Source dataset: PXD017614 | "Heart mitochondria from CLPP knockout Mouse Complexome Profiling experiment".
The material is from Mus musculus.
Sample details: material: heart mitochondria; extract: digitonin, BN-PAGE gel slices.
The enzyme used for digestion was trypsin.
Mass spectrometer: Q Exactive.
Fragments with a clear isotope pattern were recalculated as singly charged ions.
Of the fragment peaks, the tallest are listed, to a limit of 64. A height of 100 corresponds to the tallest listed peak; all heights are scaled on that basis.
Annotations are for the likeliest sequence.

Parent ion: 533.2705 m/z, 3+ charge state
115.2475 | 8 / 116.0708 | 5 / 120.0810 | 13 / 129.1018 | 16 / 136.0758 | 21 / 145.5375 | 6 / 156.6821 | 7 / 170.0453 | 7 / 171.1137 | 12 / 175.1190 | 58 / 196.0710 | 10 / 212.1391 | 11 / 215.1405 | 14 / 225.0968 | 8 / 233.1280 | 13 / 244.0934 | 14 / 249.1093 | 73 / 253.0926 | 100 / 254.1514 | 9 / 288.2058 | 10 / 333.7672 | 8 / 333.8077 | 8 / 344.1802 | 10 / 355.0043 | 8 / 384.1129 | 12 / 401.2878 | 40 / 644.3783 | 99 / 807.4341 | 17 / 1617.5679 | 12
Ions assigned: imm. Y at 136.0758, y1 at 175.1190, a2 at 225.0968, internal-GAD at 244.0934, b2 at 253.0926, y2 at 288.2058, y3 at 401.2878, y6 at 644.3783, y7 at 807.4341
Proposed peptide: DHSKEPPYGADILR
Confidence: fairly high
Alternatives: none close
Mods: none | Molecular formula: C70H108N20O23 | Theoretical neutral mass: 1596.7896 Da | Bonds covered: 6 of 13 | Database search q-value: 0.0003 | Protein's organism: Mus musculus